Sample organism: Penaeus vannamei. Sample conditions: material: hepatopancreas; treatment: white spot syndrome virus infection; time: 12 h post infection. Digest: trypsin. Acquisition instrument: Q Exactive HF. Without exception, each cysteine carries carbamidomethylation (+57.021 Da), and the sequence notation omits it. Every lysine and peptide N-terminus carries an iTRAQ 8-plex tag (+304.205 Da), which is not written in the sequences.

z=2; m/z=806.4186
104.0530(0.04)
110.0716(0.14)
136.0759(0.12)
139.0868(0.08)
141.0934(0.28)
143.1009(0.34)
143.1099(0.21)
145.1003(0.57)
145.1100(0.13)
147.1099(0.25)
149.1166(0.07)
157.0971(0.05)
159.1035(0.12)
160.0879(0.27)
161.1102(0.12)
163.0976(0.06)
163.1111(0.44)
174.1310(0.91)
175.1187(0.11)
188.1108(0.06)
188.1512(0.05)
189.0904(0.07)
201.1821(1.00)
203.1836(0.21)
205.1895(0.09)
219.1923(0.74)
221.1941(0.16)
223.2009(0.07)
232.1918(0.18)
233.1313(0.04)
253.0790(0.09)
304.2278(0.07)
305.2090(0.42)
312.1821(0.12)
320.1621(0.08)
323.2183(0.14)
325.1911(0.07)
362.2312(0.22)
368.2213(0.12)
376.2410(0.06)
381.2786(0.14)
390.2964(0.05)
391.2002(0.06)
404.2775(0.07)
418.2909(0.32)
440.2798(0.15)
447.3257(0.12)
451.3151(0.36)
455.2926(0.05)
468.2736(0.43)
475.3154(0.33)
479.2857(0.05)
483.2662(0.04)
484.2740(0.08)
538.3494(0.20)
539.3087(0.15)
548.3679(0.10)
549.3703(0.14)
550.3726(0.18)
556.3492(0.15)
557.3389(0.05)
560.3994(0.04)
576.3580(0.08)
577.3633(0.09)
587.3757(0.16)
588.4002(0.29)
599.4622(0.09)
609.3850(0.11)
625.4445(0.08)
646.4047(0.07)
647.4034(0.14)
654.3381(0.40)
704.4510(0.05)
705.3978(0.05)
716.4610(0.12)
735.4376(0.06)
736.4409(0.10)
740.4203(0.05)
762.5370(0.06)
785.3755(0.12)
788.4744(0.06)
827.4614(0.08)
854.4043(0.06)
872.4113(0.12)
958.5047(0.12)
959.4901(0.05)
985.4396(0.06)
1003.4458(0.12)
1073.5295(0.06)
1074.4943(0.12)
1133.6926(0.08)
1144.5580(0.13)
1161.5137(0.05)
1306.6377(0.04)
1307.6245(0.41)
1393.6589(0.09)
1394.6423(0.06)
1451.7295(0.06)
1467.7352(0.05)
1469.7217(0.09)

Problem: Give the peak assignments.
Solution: y1 451.3151, y2 538.3494, y3 609.3850, y4 740.4203, y5 827.4614, y6 958.5047, y7 1073.5295, y8 1144.5580, b1 468.2736, b2 539.3087, b3 654.3381, b4 785.3755, b5 872.4113, b6 1003.4458, b7 1074.4943, b8 1161.5137, b5-H2O 854.4043, b6-H2O 985.4396, a1 440.2798, immonium M 104.0530, immonium Y 136.0759, tag ion 305.2090

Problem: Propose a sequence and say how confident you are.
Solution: YADMSMASK [very high]

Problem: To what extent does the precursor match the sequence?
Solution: Since the calculated m/z is 806.4202, the error works out to -1.9 ppm.

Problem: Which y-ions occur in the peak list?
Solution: y1, y2, y3, y4, y5, y6, y7 and y8.

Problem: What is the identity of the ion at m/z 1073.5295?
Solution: What appears at m/z 1073.5295 is y7, namely the last 7 residues (DMSMASK), charge 1+.